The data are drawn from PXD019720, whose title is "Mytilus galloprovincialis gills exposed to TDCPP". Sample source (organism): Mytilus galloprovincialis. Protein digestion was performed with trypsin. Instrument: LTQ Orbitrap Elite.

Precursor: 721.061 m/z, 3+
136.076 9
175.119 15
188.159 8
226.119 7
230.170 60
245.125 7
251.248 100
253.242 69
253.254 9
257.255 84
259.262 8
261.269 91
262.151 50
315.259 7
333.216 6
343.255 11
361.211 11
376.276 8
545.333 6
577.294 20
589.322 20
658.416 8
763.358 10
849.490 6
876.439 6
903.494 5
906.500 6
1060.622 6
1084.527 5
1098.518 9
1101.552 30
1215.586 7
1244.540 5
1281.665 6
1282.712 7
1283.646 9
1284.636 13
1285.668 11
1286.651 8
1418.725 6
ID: [TMT6plex]-MLDK[TMT6plex]NPQIADLSDSR (0.99)
Modifications: a TMT 6/10/11-plex tag on the N-terminus and a TMT 6/10/11-plex tag on K4
Calculated mass: 2160.1614 Da
Bonds covered: 10 of 14
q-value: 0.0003
Residues whose order the peaks leave open: L2-D3, P6-Q7, A9-D10, S12-D13
Explained peaks:
136.076 9 unknown
175.119 15 y1
188.159 8 unknown
226.119 7 unknown
230.170 60 cleaved tag
245.125 7 y2-NH3
251.248 100 unknown
253.242 69 unknown
253.254 9 unknown
257.255 84 unknown
259.262 8 unknown
261.269 91 unknown
262.151 50 y2
315.259 7 unknown
333.216 6 a1
343.255 11 unknown
361.211 11 b1
376.276 8 unknown
545.333 6 unknown
577.294 20 y5
589.322 20 b3
658.416 8 unknown
763.358 10 y7
849.490 6 b11++
876.439 6 y8
903.494 5 unknown
906.500 6 unknown
1060.622 6 b5
1084.527 5 y10-NH3
1098.518 9 unknown
1101.552 30 y10
1215.586 7 y11
1244.540 5 unknown
1281.665 6 unknown
1282.712 7 unknown
1283.646 9 unknown
1284.636 13 unknown
1285.668 11 unknown
1286.651 8 unknown
1418.725 6 unknown